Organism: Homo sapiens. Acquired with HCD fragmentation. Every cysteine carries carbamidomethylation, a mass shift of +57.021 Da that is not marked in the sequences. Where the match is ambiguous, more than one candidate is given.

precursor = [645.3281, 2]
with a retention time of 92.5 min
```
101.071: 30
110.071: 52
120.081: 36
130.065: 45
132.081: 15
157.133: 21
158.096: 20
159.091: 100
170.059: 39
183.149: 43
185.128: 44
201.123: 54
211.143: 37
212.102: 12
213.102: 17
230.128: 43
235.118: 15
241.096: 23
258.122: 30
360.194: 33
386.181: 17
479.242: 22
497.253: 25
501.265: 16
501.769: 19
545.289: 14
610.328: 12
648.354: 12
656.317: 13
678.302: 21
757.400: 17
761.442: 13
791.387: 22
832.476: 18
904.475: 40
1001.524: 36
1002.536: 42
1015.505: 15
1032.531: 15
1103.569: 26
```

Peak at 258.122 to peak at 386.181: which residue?
That is a gap of 128.059, so it matches glutamine (Q) (residue mass 128.059).

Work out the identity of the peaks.
- 101.071: Imm-Q
- 110.071: Imm-H
- 120.081: Imm-F
- 159.091: Imm-W
- 183.149: int. PL-CO
- 211.143: int. PL
- 230.128: a2
- 235.118: int. HP
- 258.122: b2
- 360.194: y3
- 386.181: b3
- 479.242: y4-H2O
- 497.253: y4
- 545.289: int. FFIH
- 757.400: y6
- 904.475: y7
- 1015.505: y8-NH3
- 1032.531: y8
- 1103.569: y9

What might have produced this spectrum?
WAQFFIHPLM (confidence 99%)

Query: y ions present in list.
y3, y4, y6, y7, y8 and y9.